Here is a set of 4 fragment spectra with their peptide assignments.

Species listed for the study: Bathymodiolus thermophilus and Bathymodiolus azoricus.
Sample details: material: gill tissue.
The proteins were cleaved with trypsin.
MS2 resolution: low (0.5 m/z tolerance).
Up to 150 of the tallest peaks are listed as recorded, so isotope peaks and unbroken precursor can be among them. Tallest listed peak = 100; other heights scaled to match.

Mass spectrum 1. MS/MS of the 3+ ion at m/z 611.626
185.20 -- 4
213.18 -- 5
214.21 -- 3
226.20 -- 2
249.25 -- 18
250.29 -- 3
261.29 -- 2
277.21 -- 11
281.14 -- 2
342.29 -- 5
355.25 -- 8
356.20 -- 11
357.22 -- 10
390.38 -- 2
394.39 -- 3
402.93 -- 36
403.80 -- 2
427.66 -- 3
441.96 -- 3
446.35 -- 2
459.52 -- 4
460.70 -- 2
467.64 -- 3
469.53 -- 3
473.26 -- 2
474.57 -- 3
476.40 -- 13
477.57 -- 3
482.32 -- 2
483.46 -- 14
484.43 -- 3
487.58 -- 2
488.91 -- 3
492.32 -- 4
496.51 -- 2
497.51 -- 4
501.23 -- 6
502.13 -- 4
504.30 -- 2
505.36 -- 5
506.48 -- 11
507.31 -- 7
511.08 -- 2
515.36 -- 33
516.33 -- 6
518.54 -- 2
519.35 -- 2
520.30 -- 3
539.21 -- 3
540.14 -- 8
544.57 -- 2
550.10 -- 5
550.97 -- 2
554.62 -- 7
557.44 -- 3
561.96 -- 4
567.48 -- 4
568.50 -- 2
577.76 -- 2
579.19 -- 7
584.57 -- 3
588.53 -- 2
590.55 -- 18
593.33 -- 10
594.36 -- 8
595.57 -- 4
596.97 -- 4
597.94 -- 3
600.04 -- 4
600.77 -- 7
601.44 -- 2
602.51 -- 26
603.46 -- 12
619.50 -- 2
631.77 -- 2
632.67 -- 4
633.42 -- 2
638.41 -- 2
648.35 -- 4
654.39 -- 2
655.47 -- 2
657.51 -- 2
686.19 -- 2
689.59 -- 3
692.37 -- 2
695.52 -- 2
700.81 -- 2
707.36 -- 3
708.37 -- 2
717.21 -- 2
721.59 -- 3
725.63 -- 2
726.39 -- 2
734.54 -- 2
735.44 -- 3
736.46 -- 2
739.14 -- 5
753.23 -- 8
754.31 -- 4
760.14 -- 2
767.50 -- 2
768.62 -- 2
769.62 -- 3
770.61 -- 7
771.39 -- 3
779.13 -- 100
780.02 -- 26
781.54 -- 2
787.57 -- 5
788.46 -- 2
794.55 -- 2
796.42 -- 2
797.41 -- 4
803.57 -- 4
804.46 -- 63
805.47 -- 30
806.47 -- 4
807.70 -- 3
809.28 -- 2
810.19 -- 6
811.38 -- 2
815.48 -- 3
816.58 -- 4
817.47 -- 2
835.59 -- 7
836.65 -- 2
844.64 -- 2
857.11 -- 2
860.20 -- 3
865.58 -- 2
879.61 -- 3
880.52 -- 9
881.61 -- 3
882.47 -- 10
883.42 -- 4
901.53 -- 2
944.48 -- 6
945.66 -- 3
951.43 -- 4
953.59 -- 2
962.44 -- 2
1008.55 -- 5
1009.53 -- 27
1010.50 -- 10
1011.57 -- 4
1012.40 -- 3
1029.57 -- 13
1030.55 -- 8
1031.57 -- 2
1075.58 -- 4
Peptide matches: {"YIDKQSFM[Oxidation]PNFNQGK": 0.99}
Mods: oxidation on M8
Molecular formula: C82H121N21O25S
Matched intensity: 41%
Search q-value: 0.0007
Residues the ladder does not order: Y1-I2, D3-K4, N12-K15
Fragment matches:
446.35,y4
593.33,y5 +F
707.36,y6 +N
804.46,y7 +P
402.93,y7²⁺
951.43,y8 +M[Oxidation]
476.40,y8²⁺
779.13,y13²⁺
277.21,b2 +YI
520.30,b4 +DK
648.35,b5 +Q
735.44,b6 +S
882.47,b7 +F
1029.57,b8 +M[Oxidation]
515.36,b8²⁺
506.48,b8-H2O²⁺
249.25,a2
805.47,y7 M+1
883.42,b7 M+1
1030.55,b8 M+1

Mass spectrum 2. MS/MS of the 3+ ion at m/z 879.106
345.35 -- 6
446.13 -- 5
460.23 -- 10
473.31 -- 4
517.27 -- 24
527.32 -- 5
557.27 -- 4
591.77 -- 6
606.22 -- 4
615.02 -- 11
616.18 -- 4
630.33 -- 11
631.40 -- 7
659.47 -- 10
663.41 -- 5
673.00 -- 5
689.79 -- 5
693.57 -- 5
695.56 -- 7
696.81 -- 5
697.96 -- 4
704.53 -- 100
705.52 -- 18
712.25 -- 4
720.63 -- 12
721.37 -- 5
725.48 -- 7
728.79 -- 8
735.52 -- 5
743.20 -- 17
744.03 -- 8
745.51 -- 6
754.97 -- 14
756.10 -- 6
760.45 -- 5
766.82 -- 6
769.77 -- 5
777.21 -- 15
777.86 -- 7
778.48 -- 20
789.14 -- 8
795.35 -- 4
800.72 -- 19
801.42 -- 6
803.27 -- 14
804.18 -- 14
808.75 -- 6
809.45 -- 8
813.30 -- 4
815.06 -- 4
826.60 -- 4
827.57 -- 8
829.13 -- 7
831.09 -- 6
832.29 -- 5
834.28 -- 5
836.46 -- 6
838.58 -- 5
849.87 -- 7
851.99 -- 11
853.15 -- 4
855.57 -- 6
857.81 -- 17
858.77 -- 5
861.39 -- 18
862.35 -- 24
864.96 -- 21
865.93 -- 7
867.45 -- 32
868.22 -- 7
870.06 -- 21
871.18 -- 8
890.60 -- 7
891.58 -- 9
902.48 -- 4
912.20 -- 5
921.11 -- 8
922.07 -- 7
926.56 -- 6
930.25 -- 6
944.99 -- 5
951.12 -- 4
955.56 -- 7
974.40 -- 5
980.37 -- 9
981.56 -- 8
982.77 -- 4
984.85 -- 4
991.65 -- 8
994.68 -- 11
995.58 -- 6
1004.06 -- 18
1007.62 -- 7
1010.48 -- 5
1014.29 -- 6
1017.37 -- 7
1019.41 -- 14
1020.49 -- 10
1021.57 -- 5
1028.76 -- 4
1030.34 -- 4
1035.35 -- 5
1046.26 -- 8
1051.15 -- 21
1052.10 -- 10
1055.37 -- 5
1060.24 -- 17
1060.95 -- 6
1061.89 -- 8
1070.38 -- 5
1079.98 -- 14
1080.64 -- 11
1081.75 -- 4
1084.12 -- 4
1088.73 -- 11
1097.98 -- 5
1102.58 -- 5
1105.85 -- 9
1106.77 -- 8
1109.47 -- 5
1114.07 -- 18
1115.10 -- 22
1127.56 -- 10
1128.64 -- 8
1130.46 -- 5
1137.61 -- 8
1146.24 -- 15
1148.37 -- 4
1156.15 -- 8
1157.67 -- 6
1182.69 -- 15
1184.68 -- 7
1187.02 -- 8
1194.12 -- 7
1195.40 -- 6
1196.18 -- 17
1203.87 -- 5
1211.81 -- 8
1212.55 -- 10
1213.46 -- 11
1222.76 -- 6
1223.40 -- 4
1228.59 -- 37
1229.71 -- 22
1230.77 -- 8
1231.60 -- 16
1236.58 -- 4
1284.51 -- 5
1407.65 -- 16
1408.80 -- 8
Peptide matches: {"IVNVTKGDDANTPQYEIM[Oxidation]IGDVAR": 0.99}
Mods: oxidation on M18
Molecular formula: C112H183N31O40S
Matched intensity: 29%
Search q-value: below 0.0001
Residues the ladder does not order: I1-V2, N3-V4, K6-N11, P13-Q14, E16-M18, D21-R24
Fragment matches:
460.23,y4
517.27,y5 +G
630.33,y6 +I
1019.41,y9 +EIM[Oxidation]
1182.69,y10 +Y
1407.65,y12 +PQ
704.53,y12²⁺
754.97,y13²⁺ +T
1105.85,y20²⁺
1212.55,y22²⁺ +NV
527.32,b5
1127.56,b11
1228.59,b12 +T
615.02,b12²⁺
1060.24,b19²⁺
1088.73,b20²⁺ +G
921.11,b17-H2O²⁺
994.68,b18-H2O²⁺
1051.15,b19-H2O²⁺
1146.24,b21²⁺ or y21-H2O²⁺
1020.49,y9 M+1
1128.64,b11 M+1
1229.71,b12 M+1
1408.80,y12 M+1

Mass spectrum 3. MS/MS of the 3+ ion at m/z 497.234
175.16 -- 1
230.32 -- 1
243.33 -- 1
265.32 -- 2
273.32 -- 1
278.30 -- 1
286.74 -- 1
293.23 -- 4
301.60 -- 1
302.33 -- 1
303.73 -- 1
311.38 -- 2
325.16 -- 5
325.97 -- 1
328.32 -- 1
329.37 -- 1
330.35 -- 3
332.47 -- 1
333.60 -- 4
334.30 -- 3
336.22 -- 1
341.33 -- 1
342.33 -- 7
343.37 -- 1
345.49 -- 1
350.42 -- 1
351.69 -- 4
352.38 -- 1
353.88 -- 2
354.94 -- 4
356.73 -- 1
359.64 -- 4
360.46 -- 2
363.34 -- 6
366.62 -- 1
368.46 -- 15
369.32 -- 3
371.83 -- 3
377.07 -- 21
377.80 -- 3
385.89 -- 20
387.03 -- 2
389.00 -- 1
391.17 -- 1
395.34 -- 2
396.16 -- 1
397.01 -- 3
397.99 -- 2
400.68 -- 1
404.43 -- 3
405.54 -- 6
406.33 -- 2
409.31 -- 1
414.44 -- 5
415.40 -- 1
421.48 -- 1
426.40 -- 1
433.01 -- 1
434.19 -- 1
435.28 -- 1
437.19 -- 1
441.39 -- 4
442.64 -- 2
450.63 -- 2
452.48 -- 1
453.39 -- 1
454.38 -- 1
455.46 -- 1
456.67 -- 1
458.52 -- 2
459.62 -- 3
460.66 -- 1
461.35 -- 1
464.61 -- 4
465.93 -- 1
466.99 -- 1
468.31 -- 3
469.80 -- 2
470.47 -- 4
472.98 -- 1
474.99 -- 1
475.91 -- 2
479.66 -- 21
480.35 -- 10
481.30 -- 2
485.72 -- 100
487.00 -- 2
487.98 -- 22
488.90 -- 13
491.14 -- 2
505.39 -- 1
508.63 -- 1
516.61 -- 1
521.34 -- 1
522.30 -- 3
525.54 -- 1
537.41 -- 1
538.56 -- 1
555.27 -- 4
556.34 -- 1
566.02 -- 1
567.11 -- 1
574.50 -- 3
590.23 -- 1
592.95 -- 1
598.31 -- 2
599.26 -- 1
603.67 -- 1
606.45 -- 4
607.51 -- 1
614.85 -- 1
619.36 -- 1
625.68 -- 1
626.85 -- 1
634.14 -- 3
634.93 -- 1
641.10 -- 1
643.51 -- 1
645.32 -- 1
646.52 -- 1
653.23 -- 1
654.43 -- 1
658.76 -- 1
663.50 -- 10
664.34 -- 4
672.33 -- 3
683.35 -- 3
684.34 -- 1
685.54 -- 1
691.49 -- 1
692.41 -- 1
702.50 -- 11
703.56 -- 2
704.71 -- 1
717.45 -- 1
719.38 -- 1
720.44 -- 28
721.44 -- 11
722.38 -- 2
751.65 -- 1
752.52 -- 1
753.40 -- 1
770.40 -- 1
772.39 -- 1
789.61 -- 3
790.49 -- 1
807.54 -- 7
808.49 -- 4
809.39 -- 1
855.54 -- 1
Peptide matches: {"GM[Oxidation]HVNQSGGTNLMK": 0.99}
Mods: oxidation on M2
Molecular formula: C59H100N20O21S2
Matched intensity: 28%
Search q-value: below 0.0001
Residues the ladder does not order: G1-V4, T10-K14
Fragment matches:
606.45,y5
663.50,y6 +G
720.44,y7 +G
807.54,y8 +S
404.43,y8²⁺
468.31,y9²⁺ +Q
441.39,b4
555.27,b5 +N
683.35,b6 +Q
385.89,b7²⁺ +S
414.44,b8²⁺ +G
702.50,y7-H2O
377.07,b7-H2O²⁺ or b7-NH3²⁺
556.34,b5 M+1
607.51,y5 M+1
664.34,y6 M+1
684.34,b6 M+1
703.56,y7-H2O M+1
721.44,y7 M+1
808.49,y8 M+1

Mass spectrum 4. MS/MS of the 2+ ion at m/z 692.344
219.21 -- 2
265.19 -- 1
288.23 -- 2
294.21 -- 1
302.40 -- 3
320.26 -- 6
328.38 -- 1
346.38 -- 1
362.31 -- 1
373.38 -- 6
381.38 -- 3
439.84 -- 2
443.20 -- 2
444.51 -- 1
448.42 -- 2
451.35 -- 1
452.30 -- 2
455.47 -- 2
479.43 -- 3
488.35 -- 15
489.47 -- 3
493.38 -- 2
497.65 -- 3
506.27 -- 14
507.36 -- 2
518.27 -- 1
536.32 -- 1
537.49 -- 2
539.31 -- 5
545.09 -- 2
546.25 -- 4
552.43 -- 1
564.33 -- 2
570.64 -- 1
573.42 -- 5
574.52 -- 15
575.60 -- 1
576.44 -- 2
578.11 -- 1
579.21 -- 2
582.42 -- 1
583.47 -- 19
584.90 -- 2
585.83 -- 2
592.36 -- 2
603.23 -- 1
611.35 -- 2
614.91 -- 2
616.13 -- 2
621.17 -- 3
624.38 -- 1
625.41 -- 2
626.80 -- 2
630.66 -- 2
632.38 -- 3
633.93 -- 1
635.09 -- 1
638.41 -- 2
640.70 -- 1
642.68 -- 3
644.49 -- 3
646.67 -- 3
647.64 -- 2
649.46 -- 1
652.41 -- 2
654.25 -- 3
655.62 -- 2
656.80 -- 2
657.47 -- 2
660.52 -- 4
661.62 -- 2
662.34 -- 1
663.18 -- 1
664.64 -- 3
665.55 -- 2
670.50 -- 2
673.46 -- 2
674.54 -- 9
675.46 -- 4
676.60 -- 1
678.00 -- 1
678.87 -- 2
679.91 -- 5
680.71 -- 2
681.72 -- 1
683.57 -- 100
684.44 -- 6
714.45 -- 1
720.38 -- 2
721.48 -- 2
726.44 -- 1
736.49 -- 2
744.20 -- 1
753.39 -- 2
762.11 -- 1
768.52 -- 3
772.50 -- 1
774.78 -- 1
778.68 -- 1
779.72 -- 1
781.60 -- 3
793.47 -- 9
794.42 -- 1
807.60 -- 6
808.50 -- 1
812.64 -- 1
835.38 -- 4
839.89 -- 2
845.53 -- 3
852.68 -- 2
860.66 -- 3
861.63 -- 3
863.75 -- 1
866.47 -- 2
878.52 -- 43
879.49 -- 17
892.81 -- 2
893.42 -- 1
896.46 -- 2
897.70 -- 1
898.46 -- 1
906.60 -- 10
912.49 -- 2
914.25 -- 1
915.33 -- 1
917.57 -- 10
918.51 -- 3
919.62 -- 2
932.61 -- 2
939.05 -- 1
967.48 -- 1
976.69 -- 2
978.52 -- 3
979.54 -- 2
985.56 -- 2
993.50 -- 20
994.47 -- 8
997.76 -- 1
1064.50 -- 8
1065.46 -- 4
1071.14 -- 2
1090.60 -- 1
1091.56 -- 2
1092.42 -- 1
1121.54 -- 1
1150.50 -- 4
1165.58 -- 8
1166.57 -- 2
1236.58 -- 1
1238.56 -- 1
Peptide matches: {"AFTADPELSASFK": 0.99}
Mods: none
Molecular formula: C63H94N14O21
Matched intensity: 51%
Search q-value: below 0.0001
Residues the ladder does not order: A1-F2, P6-E7, S9-A10, S11-K13
Fragment matches:
381.38,y3 +SFK
539.31,y5 +SA
652.41,y6 +L
878.52,y8 +PE
439.84,y8²⁺
993.50,y9 +D
1064.50,y10 +A
1165.58,y11 +T
583.47,y11²⁺
320.26,b3 +AFT
506.27,b5 +AD
845.53,b8 +PEL
574.52,y11-H2O²⁺
985.56,b10-H2O
488.35,b5-H2O or y9-H2O²⁺
683.57,precursor-H2O²⁺
507.36,b5 M+1
879.49,y8 M+1
994.47,y9 M+1
1065.46,y10 M+1
1166.57,y11 M+1